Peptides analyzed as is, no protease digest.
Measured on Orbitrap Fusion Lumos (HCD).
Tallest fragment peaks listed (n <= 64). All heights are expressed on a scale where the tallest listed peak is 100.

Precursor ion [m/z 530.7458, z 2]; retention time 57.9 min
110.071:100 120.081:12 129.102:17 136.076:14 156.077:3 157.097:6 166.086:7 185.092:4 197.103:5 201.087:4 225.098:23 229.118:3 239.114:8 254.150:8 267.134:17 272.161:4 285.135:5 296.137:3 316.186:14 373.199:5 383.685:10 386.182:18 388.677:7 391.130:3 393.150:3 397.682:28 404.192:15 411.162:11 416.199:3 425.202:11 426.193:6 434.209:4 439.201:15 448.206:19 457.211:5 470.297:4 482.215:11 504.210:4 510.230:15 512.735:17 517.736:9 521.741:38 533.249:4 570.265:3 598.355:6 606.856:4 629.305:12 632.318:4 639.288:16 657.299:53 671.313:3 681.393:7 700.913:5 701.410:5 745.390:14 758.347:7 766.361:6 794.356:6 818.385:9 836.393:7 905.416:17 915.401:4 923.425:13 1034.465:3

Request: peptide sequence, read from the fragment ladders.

With a charge of 2+, the precursor at m/z 530.7458 amounts to 1059.477 Da as a neutral molecule.

From a start of water plus a proton (19.018), the y ions read from the C-terminal end:
y1 166.086: +147.068 = F
y2 267.134: +101.048 = T
y3 404.192: +137.058 = H
y(n) 836.393: +432.201 = a gap (residues unknown)
y(n) 923.425: +87.032 = S
Remainder from the last y ion to MH+: 137.06 = H

Reading from the N-terminal end, the b series starts at a proton (1.007):
b2 225.098: +224.091 = possibly H + S
b3 296.137: +71.039 = A
b4 411.162: +115.025 = D
b5 510.230: +99.068 = V
b6 657.299: +147.069 = F
b7 794.356: +137.057 = H
Delta mass, final b ion to full peptide (MH+ minus water): 248.12 = possibly F + T

Sequence matched: HSADVFHTF (theoretical mass 1059.477 Da).

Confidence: confident
What each peak is:
mz,ion
166.086,y(1)
267.134,y(2)
404.192,y(3)
836.393,y(7)
923.425,y(8)
225.098,b(2)
296.137,b(3)
411.162,b(4)
510.230,b(5)
657.299,b(6)
794.356,b(7)
397.682,b(7)++
448.206,b(8)++
386.182,y(3)-H2O
533.249,y(4)-H2O
632.318,y(5)-H2O
818.385,y(7)-H2O
905.416,y(8)-H2O
393.150,b(4)-H2O
639.288,b(6)-H2O
388.677,b(7)-H2O++
439.201,b(8)-H2O++
197.103,a(2)
629.305,a(6)
766.361,a(7)
521.741,precursor-H2O++
239.114,internal-HT
285.135,internal-FH
110.071,imm. H
120.081,imm. F